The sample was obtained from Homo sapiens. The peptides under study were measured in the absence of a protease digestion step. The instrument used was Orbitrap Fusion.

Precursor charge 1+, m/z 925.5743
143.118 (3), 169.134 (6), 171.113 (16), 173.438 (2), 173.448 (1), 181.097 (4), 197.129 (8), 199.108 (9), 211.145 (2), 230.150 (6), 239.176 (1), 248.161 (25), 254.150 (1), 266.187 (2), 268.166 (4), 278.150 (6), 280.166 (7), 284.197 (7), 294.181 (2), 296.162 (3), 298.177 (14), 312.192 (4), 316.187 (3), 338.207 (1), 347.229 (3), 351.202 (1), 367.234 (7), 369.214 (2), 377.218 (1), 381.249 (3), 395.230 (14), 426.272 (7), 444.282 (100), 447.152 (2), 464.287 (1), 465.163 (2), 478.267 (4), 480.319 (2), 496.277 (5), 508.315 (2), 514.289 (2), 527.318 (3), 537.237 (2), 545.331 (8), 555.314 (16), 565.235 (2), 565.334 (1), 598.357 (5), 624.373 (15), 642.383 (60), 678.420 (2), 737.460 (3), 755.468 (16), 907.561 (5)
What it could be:
  AVLPTPVTK: 0.99
PTMs: none
Mass error: +2.8 ppm
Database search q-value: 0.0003
Source protein: Lysine-specific demethylase PHF2 (PHF2, O75151)
Organism: Homo sapiens
Order not shown by the fragments: A1-V2, T8-K9
Fragment ions: {"y2+": 248.161, "y3+": 347.229, "y4+": 444.282, "y5+": 545.331, "y6+": 642.383, "y7+": 755.468, "b2+": 171.113, "b3+": 284.197, "b4+": 381.249, "b7+": 678.420, "y2-H2O+": 230.150, "y4-H2O+": 426.272, "y5-H2O+": 527.318, "y6-H2O+": 624.373, "y7-H2O+": 737.460, "b5-H2O+": 464.287, "a2+": 143.118, "parent-H2O+": 907.561, "internal PV-CO": 169.134, "internal PT-H2O": 181.097, "internal PV": 197.129, "internal PT": 199.108, "internal LP": 211.145, "internal PTP-H2O": 278.150, "internal TPV-H2O": 280.166, "internal LPT-H2O": 294.181, "internal PTP": 296.162, "internal TPV": 298.177, "internal LPT": 312.192, "internal PTPV": 395.230, "internal PTPVT": 496.277}